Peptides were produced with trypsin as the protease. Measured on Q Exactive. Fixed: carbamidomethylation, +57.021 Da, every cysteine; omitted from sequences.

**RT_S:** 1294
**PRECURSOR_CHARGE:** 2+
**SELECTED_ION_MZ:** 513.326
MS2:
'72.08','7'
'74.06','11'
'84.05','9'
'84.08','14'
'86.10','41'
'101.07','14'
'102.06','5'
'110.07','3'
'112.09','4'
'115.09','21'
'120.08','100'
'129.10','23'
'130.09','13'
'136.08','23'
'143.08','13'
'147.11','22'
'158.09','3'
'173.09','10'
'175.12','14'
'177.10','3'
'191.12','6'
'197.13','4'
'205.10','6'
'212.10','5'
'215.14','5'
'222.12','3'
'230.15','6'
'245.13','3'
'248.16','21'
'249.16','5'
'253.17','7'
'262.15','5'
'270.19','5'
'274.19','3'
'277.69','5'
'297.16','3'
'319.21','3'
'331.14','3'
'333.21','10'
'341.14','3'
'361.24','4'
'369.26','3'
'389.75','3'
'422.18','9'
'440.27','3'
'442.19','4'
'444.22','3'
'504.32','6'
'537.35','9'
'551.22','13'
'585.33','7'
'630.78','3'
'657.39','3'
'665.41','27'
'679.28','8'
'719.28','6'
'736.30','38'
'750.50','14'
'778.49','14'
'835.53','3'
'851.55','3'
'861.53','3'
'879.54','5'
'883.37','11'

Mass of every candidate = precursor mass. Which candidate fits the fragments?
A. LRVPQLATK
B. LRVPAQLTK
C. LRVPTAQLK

LRVPAQLTK, choice B.

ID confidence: 99%
Ions assigned:
imm. V 72.08
imm. T 74.06
imm. Q-NH3 84.05
imm. K-NH3 84.08
imm. L/I 86.10
imm. Q 101.07
imm. R-NH3 112.09
y1-H2O 129.10
y1-NH3 130.09
y1 147.11
y2-H2O 230.15
y2 248.16
b2-NH3 253.17
b2 270.19
internal PAQ 297.16
b6^2 333.21
y3 361.24
b3 369.26
b7^2 389.75
b8^2 440.27
parent-H2O^2 504.32
b5 537.35
y6 657.39
b6 665.41
a7 750.50
b7 778.49
a8 851.55
b8-H2O 861.53
b8 879.54